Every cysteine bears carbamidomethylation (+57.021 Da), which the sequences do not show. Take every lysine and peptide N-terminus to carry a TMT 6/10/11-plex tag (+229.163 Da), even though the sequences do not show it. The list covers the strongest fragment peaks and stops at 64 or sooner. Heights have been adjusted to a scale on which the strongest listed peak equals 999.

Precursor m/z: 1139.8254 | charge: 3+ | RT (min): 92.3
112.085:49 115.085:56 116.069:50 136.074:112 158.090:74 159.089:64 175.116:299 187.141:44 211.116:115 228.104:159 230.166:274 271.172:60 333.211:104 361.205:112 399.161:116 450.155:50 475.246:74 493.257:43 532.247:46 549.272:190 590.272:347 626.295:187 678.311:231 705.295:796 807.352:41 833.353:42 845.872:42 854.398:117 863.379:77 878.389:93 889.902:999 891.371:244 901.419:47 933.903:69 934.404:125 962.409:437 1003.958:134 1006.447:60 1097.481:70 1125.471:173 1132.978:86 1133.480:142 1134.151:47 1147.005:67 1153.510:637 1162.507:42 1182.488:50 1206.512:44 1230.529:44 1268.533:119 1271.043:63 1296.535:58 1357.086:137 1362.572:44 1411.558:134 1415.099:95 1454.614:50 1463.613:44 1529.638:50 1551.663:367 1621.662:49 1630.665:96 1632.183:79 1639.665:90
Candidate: MNDDWAYGNDIDARPWDFQAEECTLR
Est. probability: 0.99
Also possible: -
Chemical formula: C145[13C]4H214N39[15N]O49S2 | Theoretical neutral mass: 3416.5029 Da | Bond coverage: 21 of 25 | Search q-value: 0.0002 | Protein's organism: Mus musculus | Measured neutral mass: 3416.454 Da | Residues the ladder does not order: I11-D12, A13-R14, C23-L25
Annotation: {"175.116": "y1", "549.272": "y4", "678.311": "y5", "807.352": "y6", "878.389": "y7", "1006.447": "y8", "1153.510": "y9", "1268.533": "y10", "1454.614": "y11", "1551.663": "y12", "889.902": "y14(2+)", "1003.958": "y16(2+)", "1147.005": "y19(2+)", "1357.086": "y22(2+)", "361.205": "b1", "475.246": "b2", "590.272": "b3", "705.295": "b4", "891.371": "b5", "962.409": "b6", "1125.471": "b7", "1182.488": "b8", "1296.535": "b9", "1411.558": "b10", "1639.665": "b12", "933.903": "b14(2+)", "1132.978": "b17(2+)", "1206.512": "b18(2+)", "158.090": "y1-17", "271.172": "y2-17", "532.247": "y4-17", "845.872": "y13-17(2+)", "1621.662": "b12-18", "333.211": "a1", "863.379": "a5", "1097.481": "a7", "1134.151": "prec-17(3+)", "399.161": "internal-PWD", "450.155": "internal-YGND", "112.085": "imm(R-17)", "136.074": "imm(Y)", "159.089": "imm(W)", "230.166": "cleaved tag", "934.404": "b14(2+) M+1", "1133.480": "b17(2+) M+1"}

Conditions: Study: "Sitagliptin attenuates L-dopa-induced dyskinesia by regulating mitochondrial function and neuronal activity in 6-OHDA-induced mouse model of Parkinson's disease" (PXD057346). The sample comes from Mus musculus. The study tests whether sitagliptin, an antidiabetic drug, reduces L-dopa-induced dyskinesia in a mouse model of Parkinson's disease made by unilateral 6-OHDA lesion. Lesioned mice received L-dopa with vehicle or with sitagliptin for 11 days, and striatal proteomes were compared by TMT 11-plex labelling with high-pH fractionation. Striatal proteins digested on S-Trap with trypsin/LysC, TMT 11-plex labelled, pooled, high-pH reversed-phase fractionated into 24 fractions; nanoLC on C18 with Orbitrap Exploris 240 plus FAIMS Pro (CV -45/-60), HCD MS/MS. The sample: run type: fraction series; material: striatum; mixed conditions: vehicle + L-dopa and sitagliptin + L-dopa; fraction: fraction 09. Peptides were generated by digestion with trypsin. The instrument in this experiment was Orbitrap Exploris 240; ions were fragmented by HCD.